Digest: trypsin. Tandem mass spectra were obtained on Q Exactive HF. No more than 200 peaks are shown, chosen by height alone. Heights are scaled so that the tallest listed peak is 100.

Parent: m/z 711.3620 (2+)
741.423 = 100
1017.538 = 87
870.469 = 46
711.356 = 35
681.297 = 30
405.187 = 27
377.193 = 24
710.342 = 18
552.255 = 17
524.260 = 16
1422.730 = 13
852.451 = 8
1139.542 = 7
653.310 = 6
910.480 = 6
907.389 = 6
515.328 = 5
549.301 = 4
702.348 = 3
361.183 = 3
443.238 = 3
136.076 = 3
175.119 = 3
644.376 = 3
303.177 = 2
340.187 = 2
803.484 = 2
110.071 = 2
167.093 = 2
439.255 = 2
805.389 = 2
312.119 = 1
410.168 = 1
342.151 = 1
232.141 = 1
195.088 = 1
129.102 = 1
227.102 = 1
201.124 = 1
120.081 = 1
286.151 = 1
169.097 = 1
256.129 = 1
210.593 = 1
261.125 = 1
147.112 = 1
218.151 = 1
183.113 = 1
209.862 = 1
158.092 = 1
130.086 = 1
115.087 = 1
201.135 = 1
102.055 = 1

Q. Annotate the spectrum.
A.
102.055,immonium E
110.071,immonium H
120.081,immonium F
158.092,y1-NH3
167.093,internal-GH-CO
175.119,y1
183.113,a2
195.088,internal-GH
227.102,internal-EP
232.141,y2
286.151,y3-NH3
303.177,y3
340.187,internal-PEL
377.193,a4
405.187,b4
439.255,internal-PELV
515.328,y5
524.260,a5
552.255,b5
644.376,y6
681.297,b6
702.348,parent-H2O^2+
741.423,y7
852.451,y8-H2O
870.469,y8
907.389,b8
1017.538,y9

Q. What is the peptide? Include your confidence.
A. [-17.0265]-QVGHFEPELVAGR (0.99)

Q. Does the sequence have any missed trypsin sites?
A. No.

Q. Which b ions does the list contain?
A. b4, b5, b6 and b8.